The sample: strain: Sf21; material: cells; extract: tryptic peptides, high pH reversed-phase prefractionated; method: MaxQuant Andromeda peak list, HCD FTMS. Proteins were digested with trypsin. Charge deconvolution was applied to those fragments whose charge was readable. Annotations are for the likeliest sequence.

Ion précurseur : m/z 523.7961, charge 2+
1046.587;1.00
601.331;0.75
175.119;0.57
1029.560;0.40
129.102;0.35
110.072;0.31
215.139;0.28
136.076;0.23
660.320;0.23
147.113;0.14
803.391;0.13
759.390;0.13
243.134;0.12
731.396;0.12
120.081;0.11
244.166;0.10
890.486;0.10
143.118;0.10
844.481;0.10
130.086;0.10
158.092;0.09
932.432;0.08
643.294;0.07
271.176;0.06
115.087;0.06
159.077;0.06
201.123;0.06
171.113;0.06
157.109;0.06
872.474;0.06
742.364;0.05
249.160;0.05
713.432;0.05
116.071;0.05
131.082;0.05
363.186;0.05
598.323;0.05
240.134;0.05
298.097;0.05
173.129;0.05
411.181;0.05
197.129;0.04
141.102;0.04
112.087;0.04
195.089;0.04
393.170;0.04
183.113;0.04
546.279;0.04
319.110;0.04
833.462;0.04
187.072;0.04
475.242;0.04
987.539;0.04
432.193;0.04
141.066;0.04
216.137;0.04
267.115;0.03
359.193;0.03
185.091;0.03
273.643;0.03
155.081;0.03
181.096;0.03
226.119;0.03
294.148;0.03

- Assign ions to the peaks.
  1046.587,prec
175.119,y1
660.320,b6
759.390,b7
731.396,a7
120.081,F immonium
890.486,y8
844.481,a8
158.092,y1-17
643.294,b6-17
271.176,y2-17
157.109,y1-18
872.474,b8
742.364,b7-17
112.087,R-17 immonium
546.279,b5
833.462,y7
475.242,b4
273.643,b5^2+

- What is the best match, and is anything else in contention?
  1. RGNFANVIR	90%
2. RGNFANVLR	5%